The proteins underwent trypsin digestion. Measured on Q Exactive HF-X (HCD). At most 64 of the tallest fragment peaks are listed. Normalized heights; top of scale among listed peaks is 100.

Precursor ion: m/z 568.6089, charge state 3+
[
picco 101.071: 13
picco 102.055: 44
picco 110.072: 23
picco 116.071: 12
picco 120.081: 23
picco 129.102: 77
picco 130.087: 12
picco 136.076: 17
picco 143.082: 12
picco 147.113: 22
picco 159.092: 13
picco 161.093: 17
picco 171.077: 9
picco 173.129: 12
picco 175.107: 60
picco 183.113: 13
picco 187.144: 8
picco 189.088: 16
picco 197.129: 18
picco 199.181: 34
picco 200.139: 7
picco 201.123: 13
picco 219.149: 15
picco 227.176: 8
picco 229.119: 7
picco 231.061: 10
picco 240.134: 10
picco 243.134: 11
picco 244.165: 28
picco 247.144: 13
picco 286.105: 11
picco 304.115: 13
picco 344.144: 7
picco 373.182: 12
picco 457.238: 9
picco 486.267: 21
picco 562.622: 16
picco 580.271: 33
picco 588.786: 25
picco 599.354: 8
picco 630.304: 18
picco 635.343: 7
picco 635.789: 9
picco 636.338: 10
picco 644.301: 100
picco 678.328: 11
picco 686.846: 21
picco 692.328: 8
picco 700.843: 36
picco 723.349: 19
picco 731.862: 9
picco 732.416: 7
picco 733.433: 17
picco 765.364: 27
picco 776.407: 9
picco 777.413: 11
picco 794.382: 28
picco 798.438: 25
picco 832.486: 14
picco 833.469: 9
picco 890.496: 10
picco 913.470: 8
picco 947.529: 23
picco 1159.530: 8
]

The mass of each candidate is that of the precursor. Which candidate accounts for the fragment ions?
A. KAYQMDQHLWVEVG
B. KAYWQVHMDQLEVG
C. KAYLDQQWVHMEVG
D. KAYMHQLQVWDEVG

Result: B, KAYWQVHMDQLEVG. Totals of matched b and y ions: 4 for A, 10 for B, 4 for C and 4 for D.

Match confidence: near certain
Assignments: b_10^2 at 644.301; y_2 at 175.107; Imm-E at 102.055; b_11^2 at 700.843; b_9^2 at 580.271; b_12^2 at 765.364; Imm-H at 110.072; Imm-Y at 136.076; b_2-NH3 at 183.113; Imm-W at 159.092; Imm-Q at 101.071; b_10-NH3^2 at 635.789; b_7^2 at 457.238; b_6 at 776.407; b_7 at 913.470; b_11-NH3^2 at 692.328; b_9 at 1159.530; b_2 at 200.139